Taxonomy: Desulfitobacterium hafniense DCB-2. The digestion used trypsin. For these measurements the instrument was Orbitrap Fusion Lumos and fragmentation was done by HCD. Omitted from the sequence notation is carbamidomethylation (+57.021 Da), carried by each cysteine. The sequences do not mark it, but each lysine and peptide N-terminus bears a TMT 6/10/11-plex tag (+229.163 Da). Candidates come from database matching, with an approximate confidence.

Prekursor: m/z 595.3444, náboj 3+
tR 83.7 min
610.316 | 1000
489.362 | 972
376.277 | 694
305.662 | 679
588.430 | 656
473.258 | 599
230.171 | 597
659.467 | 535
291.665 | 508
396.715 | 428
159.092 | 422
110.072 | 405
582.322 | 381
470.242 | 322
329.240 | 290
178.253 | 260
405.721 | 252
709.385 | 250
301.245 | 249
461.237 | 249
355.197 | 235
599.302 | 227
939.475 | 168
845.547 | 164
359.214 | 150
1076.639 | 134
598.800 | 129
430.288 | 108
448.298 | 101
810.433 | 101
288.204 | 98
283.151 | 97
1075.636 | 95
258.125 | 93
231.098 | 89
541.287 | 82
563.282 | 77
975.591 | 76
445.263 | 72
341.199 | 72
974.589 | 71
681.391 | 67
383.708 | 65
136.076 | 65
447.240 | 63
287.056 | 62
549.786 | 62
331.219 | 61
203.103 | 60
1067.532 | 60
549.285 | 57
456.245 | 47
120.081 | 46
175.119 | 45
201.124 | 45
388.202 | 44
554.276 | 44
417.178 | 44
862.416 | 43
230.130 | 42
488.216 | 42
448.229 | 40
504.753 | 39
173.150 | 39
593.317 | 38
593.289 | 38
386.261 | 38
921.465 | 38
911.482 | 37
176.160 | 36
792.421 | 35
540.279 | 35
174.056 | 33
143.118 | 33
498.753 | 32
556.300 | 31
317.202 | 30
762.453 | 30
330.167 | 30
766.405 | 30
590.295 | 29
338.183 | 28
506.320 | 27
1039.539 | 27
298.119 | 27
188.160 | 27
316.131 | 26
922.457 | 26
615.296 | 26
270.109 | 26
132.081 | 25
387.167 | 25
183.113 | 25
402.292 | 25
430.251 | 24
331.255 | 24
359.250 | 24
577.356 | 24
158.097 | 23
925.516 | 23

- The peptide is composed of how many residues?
  Residue count: 11.

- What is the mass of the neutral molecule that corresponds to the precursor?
  1783.011 Da = 3 × (m/z − 1.00728).

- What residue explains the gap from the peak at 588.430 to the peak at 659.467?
  A difference of 71.037 is observed; it matches alanine (A), residue mass 71.037.

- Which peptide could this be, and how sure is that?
  * ENHVTEWAVLK 99%

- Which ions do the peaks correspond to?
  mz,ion
110.072,H immonium
159.092,W immonium
183.113,internal VT-18
201.124,internal VT
203.103,internal TE-28
230.130,internal WA-28
230.171,intact tag
231.098,internal TE
258.125,internal WA
298.119,internal EW-18
305.662,b3^2+
316.131,internal EW
330.167,internal VTE
331.219,a1
338.183,internal HVT
355.197,b4^2+
359.214,b1
359.250,y1-17
376.277,y1
387.167,internal EWA
396.715,b5-18^2+
405.721,b5^2+
417.178,internal TEW
445.263,a2
461.237,b6-18^2+
470.242,b6^2+
473.258,b2
488.216,internal TEWA
489.362,y2
554.276,b7-18^2+
563.282,b7^2+
582.322,a3
588.430,y3
593.289,b3-17
598.800,b8^2+
610.316,b3
659.467,y4
681.391,a4
709.385,b4
792.421,b5-18
810.433,b5
845.547,y5
911.482,a6
921.465,b6-18
922.457,b6-17
939.475,b6
974.589,y6
975.591,y6 iso1
1075.636,y7

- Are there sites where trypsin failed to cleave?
  No missed sites.

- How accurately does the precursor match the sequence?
  Calc. m/z 595.3417, error +4.5 ppm.